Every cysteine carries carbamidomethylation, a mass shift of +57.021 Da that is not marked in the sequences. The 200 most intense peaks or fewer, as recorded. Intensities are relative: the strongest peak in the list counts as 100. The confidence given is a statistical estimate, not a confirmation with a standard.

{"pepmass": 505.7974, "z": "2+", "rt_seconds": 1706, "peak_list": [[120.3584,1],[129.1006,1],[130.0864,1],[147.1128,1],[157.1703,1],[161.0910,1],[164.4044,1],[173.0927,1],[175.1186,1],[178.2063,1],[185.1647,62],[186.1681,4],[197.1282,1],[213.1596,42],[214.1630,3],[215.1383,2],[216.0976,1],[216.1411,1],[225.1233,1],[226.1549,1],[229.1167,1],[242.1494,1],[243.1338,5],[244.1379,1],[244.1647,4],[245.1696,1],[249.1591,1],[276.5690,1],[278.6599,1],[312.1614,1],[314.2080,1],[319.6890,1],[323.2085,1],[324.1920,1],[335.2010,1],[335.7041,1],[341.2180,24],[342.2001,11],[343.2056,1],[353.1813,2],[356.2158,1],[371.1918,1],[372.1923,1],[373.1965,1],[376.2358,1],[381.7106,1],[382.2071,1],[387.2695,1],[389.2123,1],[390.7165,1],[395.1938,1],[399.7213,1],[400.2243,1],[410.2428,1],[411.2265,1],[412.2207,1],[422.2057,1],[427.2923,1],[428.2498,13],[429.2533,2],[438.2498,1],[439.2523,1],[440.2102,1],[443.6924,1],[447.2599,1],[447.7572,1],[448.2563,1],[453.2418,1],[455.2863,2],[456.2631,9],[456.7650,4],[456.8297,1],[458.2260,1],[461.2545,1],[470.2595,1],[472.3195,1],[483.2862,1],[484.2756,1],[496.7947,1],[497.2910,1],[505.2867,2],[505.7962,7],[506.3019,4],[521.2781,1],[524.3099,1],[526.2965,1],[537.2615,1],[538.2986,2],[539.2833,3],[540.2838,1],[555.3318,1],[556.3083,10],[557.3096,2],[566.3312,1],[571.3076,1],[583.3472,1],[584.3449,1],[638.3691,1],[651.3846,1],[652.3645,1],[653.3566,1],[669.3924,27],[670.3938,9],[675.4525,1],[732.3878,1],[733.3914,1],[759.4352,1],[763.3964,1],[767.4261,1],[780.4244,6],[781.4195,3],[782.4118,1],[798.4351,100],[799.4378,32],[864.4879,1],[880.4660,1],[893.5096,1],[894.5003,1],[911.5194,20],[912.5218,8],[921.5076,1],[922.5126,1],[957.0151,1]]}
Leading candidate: VLELQSPPK
How sure: secure
Other contenders: none
Modifications: none
Formula: C46H79N11O14
Calculated mass: 1009.5808 Da
Intensity explained: 96%
Backbone bonds with an ion: 8 of 8
Residues the ladder does not order: none
Fragment assignments:
* 129.1006 = y1-H2O
* 130.0864 = y1-NH3
* 147.1128 = y1
* 185.1647 = a2
* 186.1681 = a2 iso1
* 213.1596 = b2
* 214.1630 = b2 iso1
* 215.1383 = internal LE-CO
* 216.0976 = internal QS
* 216.1411 = internal LE-CO iso1
* 225.1233 = internal LE-H2O
* 226.1549 = y2-H2O
* 242.1494 = internal LQ
* 243.1338 = internal LE
* 244.1379 = internal LE iso1
* 244.1647 = y2
* 245.1696 = y2 iso1
* 278.6599 = y5²⁺
* 314.2080 = a3
* 323.2085 = y3-H2O
* 324.1920 = b3-H2O
* 335.2010 = y6²⁺
* 335.7041 = y6²⁺ iso1
* 341.2180 = y3
* 342.2001 = b3
* 343.2056 = b3 iso1
* 353.1813 = internal ELQ-H2O
* 356.2158 = internal LEL
* 371.1918 = internal ELQ
* 372.1923 = internal ELQ iso1
* 390.7165 = y7-H2O²⁺
* 399.7213 = y7²⁺
* 400.2243 = y7²⁺ iso1
* 410.2428 = y4-H2O
* 411.2265 = y4-NH3
* 427.2923 = a4
* 428.2498 = y4
* 429.2533 = y4 iso1
* 447.2599 = y8-H2O²⁺
* 447.7572 = y8-H2O²⁺ iso1
* 448.2563 = y8-H2O²⁺ iso2
* 455.2863 = b4
* 456.2631 = y8²⁺
* 456.7650 = y8²⁺ iso1
* 458.2260 = internal ELQS
* 484.2756 = internal LELQ
* 496.7947 = precursor-H2O²⁺
* 505.7962 = precursor²⁺
* 506.3019 = precursor²⁺ iso1
* 538.2986 = y5-H2O
* 539.2833 = y5-NH3
* 540.2838 = y5-NH3 iso1
* 556.3083 = y5
* 557.3096 = y5 iso1
* 583.3472 = b5
* 584.3449 = b5 iso1
* 651.3846 = y6-H2O
* 652.3645 = b6-H2O
* 653.3566 = b6-NH3
* 669.3924 = y6
* 670.3938 = y6 iso1
* 767.4261 = b7
* 780.4244 = y7-H2O
* 798.4351 = y7
* 799.4378 = y7 iso1
* 864.4879 = b8
* 893.5096 = y8-H2O
* 894.5003 = y8-NH3
* 911.5194 = y8
* 912.5218 = y8 iso1

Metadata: Experimental condition: run type: standard. For these spectra the fragmentation method was HCD. Sample: chemically synthesised peptides.